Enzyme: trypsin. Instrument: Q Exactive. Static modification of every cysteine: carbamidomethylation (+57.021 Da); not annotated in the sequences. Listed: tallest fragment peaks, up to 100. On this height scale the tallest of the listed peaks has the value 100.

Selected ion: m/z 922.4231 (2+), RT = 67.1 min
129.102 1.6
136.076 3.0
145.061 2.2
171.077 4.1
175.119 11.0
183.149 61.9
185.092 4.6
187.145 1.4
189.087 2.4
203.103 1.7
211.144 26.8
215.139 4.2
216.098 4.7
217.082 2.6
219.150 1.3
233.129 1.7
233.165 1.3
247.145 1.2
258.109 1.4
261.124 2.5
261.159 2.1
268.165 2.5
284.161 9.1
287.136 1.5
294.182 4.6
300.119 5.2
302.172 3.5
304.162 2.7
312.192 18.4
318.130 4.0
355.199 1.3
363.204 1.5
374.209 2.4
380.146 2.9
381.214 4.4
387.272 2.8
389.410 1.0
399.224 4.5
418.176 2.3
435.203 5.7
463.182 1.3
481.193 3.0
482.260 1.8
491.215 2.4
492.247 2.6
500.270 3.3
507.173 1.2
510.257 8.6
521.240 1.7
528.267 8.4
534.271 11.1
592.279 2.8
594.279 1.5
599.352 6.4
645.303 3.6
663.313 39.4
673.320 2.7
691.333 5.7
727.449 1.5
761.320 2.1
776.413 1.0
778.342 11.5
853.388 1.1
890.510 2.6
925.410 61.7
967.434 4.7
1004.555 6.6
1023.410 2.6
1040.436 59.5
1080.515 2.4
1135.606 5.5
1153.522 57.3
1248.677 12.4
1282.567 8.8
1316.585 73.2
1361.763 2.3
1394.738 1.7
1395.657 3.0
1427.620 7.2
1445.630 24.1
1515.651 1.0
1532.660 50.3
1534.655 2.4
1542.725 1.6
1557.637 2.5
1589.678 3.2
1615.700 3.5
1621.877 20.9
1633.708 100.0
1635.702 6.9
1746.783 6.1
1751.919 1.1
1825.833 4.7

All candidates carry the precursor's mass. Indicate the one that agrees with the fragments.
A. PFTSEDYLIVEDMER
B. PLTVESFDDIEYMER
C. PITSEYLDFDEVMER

C, sequence PITSEYLDFDEVMER. The number of matched b and y ions is 5 for A, 8 for B and 19 for C.

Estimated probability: 0.99
Peak assignments: 175.119 -> y1; 304.162 -> y2; 435.203 -> y3; 534.271 -> y4; 663.313 -> y5; 778.342 -> y6; 925.410 -> y7; 1040.436 -> y8; 1153.522 -> y9; 1316.585 -> y10; 1445.630 -> y11; 1532.660 -> y12; 1633.708 -> y13; 1746.783 -> y14; 211.144 -> b2; 312.192 -> b3; 399.224 -> b4; 528.267 -> b5; 691.333 -> b6; 287.136 -> y2-NH3; 418.176 -> y3-NH3; 645.303 -> y5-H2O; 761.320 -> y6-NH3; 1023.410 -> y8-NH3; 1427.620 -> y11-H2O; 1615.700 -> y13-H2O; 294.182 -> b3-H2O; 381.214 -> b4-H2O; 510.257 -> b5-H2O; 673.320 -> b6-H2O; 183.149 -> a2; 500.270 -> a5; 171.077 -> internal-TS-H2O; 187.145 -> internal-IT-CO; 189.087 -> internal-TS; 215.139 -> internal-IT; 217.082 -> internal-SE; 284.161 -> internal-ITS-H2O; 300.119 -> internal-TSE-H2O; 302.172 -> internal-ITS; 318.130 -> internal-TSE; 380.146 -> internal-SEY; 481.193 -> internal-TSEY; 491.215 -> internal-LDFD; 507.173 -> internal-DFDE; 136.076 -> immonium Y